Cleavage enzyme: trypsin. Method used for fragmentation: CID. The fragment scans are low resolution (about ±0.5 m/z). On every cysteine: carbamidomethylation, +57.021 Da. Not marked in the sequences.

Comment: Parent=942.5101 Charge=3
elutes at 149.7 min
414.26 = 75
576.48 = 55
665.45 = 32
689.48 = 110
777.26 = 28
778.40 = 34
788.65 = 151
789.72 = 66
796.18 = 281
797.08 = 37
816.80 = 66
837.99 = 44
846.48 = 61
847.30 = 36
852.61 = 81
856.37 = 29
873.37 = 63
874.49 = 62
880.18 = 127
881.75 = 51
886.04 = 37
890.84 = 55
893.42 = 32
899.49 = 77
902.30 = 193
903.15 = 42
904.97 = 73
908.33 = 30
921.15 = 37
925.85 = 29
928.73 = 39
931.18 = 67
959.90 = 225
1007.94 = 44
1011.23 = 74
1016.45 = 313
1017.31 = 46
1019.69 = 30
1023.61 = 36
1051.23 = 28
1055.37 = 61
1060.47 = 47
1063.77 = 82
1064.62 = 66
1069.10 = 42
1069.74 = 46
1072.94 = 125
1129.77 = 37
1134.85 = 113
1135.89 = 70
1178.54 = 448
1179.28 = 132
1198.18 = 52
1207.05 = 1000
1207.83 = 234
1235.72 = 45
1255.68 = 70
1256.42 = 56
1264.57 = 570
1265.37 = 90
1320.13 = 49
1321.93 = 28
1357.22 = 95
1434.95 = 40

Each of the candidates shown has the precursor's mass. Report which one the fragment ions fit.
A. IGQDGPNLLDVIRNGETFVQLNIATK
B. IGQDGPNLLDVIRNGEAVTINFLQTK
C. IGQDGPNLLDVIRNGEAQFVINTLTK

C, i.e. IGQDGPNLLDVIRNGEAQFVINTLTK.

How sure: 0.99
Matched peaks: y5 = 576.48, y6 = 689.48, y7 = 788.65, y9 = 1063.77, y10 = 1134.85, y13 = 1434.95, y14^2 = 796.18, y15^2 = 852.61, y16^2 = 902.30, y17^2 = 959.90, y18^2 = 1016.45, y19^2 = 1072.94, y20^2 = 1129.77, y21^2 = 1178.54, y22^2 = 1207.05, y23^2 = 1264.57, b4 = 414.26, b10 = 1023.61, b12 = 1235.72, b19^2 = 1019.69, y24-H2O^3 = 880.18, b7-NH3 = 665.45, y7+i = 789.72, y9+i = 1064.62, y10+i = 1135.89